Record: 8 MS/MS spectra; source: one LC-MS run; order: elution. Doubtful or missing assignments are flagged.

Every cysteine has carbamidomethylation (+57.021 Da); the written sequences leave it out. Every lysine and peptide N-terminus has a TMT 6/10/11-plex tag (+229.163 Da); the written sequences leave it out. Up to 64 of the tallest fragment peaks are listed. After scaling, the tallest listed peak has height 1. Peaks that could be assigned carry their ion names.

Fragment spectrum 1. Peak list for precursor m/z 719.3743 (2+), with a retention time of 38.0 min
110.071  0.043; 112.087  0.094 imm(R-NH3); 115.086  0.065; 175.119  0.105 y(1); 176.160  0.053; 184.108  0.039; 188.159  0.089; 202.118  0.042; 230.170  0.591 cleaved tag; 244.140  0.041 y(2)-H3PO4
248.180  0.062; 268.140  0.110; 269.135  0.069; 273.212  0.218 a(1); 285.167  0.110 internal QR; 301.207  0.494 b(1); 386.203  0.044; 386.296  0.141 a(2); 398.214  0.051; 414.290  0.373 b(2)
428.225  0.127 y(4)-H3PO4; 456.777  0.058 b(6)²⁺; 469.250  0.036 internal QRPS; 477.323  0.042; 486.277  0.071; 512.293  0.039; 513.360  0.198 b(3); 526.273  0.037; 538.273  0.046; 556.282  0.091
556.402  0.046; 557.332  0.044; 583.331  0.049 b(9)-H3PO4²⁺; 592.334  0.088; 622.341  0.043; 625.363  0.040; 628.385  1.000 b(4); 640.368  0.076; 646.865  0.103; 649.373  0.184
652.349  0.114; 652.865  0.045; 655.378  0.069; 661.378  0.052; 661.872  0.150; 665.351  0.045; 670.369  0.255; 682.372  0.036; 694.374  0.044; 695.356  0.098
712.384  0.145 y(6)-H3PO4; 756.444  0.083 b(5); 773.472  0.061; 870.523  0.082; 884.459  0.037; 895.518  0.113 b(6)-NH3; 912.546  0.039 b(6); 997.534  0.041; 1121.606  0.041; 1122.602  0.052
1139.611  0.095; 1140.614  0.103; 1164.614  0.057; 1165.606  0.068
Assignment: AIVDQRPSS[Phospho]R, highly likely / AIVDQRPS[Phospho]SR, less likely
Calculated mass: 1436.7340 Da | Precursor error: +0.0 ppm | Share of listed intensity explained: 56%

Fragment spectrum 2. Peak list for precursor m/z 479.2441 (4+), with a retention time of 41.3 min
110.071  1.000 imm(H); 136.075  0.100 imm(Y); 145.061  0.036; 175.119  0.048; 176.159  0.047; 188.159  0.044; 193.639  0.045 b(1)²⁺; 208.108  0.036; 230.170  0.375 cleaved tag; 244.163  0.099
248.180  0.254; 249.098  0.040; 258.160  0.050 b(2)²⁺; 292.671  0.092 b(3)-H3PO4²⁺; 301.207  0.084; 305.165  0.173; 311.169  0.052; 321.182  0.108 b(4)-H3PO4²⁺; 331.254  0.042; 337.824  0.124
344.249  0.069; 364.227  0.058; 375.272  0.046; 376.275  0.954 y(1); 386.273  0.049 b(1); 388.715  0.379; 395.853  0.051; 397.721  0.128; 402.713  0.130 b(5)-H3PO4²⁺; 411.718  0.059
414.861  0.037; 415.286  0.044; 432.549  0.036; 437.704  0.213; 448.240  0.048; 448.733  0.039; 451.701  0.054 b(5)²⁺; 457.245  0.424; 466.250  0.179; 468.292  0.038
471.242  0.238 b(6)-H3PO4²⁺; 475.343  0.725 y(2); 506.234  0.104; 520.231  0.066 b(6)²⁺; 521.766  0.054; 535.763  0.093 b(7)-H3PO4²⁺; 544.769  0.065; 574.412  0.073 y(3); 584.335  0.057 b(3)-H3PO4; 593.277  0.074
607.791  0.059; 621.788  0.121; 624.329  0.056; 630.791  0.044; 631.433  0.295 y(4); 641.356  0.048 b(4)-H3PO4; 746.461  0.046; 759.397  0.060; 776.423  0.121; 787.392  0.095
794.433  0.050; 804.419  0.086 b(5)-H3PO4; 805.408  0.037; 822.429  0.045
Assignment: RES[Phospho]GYHENGVVK as its M+1 isotope, highly likely
Calculated mass: 1911.9610 Da | Share of listed intensity explained: 54%

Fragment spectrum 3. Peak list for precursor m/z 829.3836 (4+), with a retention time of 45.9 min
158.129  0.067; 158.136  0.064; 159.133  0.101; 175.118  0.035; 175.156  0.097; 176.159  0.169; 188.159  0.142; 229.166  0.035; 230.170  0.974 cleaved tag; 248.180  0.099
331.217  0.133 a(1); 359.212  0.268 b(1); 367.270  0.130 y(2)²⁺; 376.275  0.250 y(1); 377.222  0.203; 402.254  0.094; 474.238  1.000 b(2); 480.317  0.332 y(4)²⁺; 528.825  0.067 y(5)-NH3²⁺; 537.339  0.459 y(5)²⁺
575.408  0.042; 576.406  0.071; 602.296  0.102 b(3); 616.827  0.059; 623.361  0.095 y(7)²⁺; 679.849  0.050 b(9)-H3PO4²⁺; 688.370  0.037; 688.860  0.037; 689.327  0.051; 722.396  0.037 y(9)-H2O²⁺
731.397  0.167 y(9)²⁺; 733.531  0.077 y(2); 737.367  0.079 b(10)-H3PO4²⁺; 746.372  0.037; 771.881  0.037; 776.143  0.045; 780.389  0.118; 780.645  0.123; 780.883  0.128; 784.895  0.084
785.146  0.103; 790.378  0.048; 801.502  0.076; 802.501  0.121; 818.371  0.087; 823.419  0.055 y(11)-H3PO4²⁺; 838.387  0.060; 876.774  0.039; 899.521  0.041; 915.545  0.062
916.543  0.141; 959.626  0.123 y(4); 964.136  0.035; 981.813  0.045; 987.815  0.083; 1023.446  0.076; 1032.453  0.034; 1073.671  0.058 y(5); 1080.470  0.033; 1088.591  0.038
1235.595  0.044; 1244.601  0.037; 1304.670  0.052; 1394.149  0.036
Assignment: EN[Deamidated]QS[Phospho]EGKGSDS[Phospho]DSEGDNPEKK, highly likely
Calculated mass: 3313.5048 Da | Precursor error: +0.2 ppm | Share of listed intensity explained: 58%

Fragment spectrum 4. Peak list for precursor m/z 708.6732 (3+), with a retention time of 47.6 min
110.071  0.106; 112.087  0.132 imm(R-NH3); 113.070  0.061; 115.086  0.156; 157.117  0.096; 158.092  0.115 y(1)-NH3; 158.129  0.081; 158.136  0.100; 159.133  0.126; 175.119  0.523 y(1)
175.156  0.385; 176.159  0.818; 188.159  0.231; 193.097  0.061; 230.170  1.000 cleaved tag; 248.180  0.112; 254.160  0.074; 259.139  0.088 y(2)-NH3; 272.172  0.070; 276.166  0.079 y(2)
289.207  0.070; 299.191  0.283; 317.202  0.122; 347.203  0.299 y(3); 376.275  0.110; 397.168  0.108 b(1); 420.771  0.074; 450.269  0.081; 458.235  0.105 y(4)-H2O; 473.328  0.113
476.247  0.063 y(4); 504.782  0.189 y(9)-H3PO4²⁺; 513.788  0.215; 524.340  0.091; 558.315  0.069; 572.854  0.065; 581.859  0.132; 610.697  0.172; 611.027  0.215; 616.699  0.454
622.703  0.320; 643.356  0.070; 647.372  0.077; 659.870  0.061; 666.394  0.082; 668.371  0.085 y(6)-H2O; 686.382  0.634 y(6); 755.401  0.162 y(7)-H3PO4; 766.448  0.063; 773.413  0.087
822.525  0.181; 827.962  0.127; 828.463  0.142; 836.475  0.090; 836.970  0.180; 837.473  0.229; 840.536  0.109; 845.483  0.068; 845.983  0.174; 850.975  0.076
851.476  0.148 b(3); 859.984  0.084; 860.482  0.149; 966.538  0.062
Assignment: S[Phospho]PKS[Phospho]PRS[Phospho]PLEATR, highly likely
Calculated mass: 2122.9984 Da | Precursor error: -0.3 ppm | Share of listed intensity explained: 34%

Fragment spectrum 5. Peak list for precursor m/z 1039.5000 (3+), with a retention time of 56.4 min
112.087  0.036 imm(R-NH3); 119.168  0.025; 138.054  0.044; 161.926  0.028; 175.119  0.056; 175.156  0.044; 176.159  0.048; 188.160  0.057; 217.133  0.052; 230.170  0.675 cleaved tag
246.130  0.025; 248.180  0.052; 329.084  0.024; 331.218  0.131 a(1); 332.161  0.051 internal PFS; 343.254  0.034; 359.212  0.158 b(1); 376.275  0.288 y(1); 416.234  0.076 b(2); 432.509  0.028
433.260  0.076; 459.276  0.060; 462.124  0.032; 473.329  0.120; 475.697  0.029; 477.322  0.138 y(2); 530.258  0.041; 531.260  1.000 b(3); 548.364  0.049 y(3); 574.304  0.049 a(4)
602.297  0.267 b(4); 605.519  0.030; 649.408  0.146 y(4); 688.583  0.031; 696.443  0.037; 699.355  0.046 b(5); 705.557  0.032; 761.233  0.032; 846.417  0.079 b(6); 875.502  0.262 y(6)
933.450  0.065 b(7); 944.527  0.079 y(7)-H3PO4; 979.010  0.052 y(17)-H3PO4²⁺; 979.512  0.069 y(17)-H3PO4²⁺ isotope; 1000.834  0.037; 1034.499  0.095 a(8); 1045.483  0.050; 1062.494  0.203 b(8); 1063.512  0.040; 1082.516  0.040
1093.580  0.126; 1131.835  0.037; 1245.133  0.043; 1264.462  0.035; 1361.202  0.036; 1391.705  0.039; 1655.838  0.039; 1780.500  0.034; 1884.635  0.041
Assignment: EGDAPFSEPGTTSTQRPSS[Phospho]PETATK, highly likely
Calculated mass: 3115.4753 Da | Precursor error: +0.9 ppm | Share of listed intensity explained: 71%

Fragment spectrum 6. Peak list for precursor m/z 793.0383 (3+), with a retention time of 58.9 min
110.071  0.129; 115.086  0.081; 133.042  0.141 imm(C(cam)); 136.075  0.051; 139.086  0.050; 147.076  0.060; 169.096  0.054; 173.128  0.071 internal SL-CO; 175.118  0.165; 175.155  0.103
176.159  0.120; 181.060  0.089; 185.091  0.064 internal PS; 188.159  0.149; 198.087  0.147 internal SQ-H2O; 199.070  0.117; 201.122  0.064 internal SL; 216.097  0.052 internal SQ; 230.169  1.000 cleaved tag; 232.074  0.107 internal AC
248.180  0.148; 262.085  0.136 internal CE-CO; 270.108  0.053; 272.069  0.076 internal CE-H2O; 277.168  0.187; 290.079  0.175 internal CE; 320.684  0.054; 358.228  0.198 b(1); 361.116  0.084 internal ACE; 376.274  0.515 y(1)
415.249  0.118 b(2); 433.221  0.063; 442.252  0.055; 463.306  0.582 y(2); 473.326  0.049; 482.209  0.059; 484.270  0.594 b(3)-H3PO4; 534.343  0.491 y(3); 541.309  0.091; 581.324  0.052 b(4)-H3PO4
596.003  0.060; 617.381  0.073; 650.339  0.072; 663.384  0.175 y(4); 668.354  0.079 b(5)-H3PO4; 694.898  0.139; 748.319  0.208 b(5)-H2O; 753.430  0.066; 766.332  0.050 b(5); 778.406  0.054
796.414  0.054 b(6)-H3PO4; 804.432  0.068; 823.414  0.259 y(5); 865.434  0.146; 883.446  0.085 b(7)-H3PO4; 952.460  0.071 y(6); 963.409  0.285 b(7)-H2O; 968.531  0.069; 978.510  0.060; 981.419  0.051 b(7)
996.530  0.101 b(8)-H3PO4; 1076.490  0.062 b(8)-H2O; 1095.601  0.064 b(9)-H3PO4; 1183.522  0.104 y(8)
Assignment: QGS[Phospho]PSQSLVACECEASK as its M+1 isotope, almost certain
Calculated mass: 2375.0904 Da | Share of listed intensity explained: 70%

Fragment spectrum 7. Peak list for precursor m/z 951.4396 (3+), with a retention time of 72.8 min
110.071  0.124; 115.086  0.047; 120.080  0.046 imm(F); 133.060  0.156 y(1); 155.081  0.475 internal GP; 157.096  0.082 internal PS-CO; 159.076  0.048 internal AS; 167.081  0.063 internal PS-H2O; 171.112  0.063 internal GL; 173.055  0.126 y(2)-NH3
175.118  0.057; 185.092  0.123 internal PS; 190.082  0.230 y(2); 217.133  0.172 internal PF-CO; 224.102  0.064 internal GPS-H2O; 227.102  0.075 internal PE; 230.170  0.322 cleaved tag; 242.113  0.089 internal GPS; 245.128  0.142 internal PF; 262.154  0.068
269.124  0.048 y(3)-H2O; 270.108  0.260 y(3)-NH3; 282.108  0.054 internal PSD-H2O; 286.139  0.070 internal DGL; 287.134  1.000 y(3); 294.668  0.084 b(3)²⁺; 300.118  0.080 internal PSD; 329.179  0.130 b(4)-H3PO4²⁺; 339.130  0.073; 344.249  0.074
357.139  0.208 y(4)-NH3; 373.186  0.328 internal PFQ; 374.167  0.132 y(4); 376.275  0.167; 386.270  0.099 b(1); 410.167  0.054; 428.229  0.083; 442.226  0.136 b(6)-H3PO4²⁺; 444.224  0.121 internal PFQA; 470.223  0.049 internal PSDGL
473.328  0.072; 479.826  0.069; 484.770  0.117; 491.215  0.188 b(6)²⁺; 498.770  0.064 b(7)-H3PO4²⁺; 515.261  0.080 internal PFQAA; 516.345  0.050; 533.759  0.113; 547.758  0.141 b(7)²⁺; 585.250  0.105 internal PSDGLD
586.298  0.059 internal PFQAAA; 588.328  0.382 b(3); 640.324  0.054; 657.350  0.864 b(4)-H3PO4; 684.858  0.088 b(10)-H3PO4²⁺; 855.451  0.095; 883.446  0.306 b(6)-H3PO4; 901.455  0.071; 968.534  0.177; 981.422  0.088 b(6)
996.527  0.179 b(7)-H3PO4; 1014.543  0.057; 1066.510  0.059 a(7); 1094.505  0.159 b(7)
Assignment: RSDS[Phospho]PEIPFQAAAGPSDGLDASSPGN, highly likely
Calculated mass: 2851.2865 Da | Precursor error: +3.7 ppm | Share of listed intensity explained: 83%

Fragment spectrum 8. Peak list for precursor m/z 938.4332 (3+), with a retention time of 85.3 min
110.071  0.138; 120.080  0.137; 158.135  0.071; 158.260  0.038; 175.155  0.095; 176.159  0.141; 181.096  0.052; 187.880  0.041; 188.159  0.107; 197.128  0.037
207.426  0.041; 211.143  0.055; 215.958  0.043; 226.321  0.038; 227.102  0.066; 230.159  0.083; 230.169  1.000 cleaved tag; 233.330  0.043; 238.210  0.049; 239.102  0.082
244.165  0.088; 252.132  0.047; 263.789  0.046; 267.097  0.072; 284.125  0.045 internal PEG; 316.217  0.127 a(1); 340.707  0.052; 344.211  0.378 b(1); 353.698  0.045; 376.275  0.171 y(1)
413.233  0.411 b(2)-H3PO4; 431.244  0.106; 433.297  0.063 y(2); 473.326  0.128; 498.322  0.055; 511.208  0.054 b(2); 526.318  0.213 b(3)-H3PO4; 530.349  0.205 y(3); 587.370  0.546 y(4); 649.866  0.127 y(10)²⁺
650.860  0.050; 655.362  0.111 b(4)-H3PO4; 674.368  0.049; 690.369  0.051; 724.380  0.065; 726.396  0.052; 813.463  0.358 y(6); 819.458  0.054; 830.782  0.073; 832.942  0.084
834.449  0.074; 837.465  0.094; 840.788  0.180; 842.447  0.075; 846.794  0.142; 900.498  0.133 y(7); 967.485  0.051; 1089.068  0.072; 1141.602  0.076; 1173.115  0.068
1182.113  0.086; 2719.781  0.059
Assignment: NS[Phospho]LES[Phospho]IS[Phospho]SIDRELSPEGPGK, about even / NS[Phospho]LES[Phospho]ISS[Phospho]IDRELSPEGPGK, less likely / NS[Phospho]LESIS[Phospho]S[Phospho]IDRELSPEGPGK, less likely

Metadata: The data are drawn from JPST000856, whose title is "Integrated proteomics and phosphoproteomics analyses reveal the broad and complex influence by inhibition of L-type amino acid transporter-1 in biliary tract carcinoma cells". The sample comes from Homo sapiens. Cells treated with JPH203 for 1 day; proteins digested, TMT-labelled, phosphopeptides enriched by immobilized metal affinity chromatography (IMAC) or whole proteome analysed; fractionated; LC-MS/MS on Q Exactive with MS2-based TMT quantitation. Conditions of this sample: strain: KKU-100; material: biliary tract cancer cells; extract: IMAC phosphopeptide enrichment. Cleaved with trypsin. Run on Q Exactive.